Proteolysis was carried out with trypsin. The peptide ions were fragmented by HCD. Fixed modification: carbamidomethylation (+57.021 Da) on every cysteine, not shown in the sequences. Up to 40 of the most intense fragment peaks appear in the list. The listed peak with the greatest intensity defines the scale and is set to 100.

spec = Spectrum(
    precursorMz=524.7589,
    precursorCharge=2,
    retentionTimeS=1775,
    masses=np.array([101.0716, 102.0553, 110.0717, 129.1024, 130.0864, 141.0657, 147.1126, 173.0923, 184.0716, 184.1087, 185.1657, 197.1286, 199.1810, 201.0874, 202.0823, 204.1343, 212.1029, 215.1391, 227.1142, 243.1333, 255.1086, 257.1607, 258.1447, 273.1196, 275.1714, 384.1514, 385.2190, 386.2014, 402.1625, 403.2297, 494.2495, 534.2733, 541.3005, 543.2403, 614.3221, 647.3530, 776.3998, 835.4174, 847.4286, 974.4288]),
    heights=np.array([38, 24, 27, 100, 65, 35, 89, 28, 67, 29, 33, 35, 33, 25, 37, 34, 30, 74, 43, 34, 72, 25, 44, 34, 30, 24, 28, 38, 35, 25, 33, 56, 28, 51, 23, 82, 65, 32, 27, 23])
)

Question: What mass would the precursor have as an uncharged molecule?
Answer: 1047.503 Da, calculated as (m/z − 1.00728) × 2.

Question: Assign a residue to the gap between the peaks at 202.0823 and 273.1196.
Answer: For a gap of 71.0373, the match is alanine (A), with residue mass 71.0371.

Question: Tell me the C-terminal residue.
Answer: Lysine, written K.

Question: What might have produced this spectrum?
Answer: (carb)-GTAELMQQK
Assignment confidence: 0.99

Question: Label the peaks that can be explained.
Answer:
* 129.1024 = y1-H2O
* 147.1126 = y1
* 647.3530 = y5
* 215.1391 = int. EL-CO
* 255.1086 = b3-H2O
* 184.0716 = b2-H2O
* 130.0864 = y1-NH3
* 776.3998 = y6
* 534.2733 = y4
* 258.1447 = y2-NH3
* 386.2014 = y3-NH3
* 101.0716 = imm. Q
* 202.0823 = b2
* 402.1625 = b4
* 243.1333 = int. EL
* 273.1196 = b3
* 275.1714 = y2
* 385.2190 = y3-H2O
* 173.0923 = int. TA
* 847.4286 = y7
* 403.2297 = y3
* 257.1607 = y2-H2O
* 201.0874 = int. AE
* 384.1514 = b4-H2O
* 102.0553 = imm. E